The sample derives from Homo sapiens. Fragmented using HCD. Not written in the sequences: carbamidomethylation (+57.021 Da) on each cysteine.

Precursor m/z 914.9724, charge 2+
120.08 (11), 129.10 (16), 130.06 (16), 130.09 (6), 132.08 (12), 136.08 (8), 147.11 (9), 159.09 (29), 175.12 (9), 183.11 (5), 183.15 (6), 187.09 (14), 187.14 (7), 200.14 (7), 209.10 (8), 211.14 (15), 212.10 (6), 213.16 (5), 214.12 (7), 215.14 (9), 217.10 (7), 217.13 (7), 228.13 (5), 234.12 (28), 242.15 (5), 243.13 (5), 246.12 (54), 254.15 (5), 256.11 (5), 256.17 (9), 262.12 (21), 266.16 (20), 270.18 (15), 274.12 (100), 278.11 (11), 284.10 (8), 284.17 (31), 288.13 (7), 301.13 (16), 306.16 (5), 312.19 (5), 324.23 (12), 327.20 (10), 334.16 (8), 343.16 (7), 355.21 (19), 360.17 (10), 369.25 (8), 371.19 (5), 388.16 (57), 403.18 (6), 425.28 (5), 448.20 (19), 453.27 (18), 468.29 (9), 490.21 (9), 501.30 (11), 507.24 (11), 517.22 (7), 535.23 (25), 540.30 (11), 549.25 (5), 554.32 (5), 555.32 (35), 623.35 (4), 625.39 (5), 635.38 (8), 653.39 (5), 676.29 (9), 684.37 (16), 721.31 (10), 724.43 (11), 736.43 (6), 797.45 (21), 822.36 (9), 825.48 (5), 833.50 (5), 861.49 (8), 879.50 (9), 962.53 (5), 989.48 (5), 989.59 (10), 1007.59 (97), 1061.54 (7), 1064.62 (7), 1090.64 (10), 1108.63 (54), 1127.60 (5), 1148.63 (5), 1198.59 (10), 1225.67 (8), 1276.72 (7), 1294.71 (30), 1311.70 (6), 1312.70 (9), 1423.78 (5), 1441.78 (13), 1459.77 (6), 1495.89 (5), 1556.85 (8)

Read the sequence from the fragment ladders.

Precursor: m/z 914.9724; charge: 2+; neutral mass: 1827.930 Da.

The y series is read from the C-terminus and starts from water plus a proton (19.018):
y1 147.11: +128.09 = K
y2 284.17: +137.06 = H
y3 355.21: +71.04 = A
y4 468.29: +113.08 = L/I
y5 555.32: +87.03 = S
y6 684.37: +129.05 = E
y7 797.45: +113.08 = L/I
y9 1007.59: +210.14 = a gap that fits L/I + P (order open)
y10 1108.63: +101.04 = T
y11 1294.71: +186.08 = W
y12 1441.78: +147.07 = F
Step from the last y ion to MH+: 387.16 = a gap (residues unknown)

We read the b series from the N-terminus, starting from a proton (1.007):
b2 274.12: +273.11 = a gap that fits C(+57.02) + L/I, or S + W (order open)
b3 388.16: +114.04 = N
b4 535.23: +147.07 = F
b5 721.31: +186.08 = W
b6 822.36: +101.05 = T

Result: [gap 273.11]NFWT[gap 210.14]LESLAHK, incomplete where a mass is shown. I and L are not distinguished.

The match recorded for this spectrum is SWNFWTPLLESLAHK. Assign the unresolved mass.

The gap of 273.11 is SW, calculated 273.111.
The gap of 210.14 is PL, calculated 210.137.
Calculated mass 1827.931 Da; observed 1827.930 Da.

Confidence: secure
Peak identities:
| m/z | ion |
|---|---|
| 147.11 | y1 |
| 284.17 | y2 |
| 355.21 | y3 |
| 468.29 | y4 |
| 555.32 | y5 |
| 684.37 | y6 |
| 797.45 | y7 |
| 1007.59 | y9 |
| 1108.63 | y10 |
| 1294.71 | y11 |
| 1441.78 | y12 |
| 274.12 | b2 |
| 388.16 | b3 |
| 535.23 | b4 |
| 721.31 | b5 |
| 822.36 | b6 |
| 129.10 | y1-H2O |
| 130.09 | y1-NH3 |
| 266.16 | y2-H2O |
| 1423.78 | y12-H2O |
| 256.11 | b2-H2O |
| 517.22 | b4-H2O |
| 246.12 | a2 |
| 360.17 | a3 |
| 507.24 | a4 |
| 183.15 | int PL-CO |
| 209.10 | int AH |
| 211.14 | int PL |
| 215.14 | int LE-CO |
| 234.12 | int NF-CO |
| 243.13 | int LE |
| 262.12 | int NF |
| 288.13 | int WT |
| 301.13 | int WN |
| 306.16 | int FW-CO |
| 312.19 | int TPL |
| 324.23 | int PLL |
| 334.16 | int FW |
| 425.28 | int TPLL |
| 448.20 | int WNF |
| 453.27 | int PLLE |
| 540.30 | int PLLES |
| 549.25 | int NFWT |
| 653.39 | int PLLESL |
| 120.08 | imm(F) |
| 159.09 | imm(W) |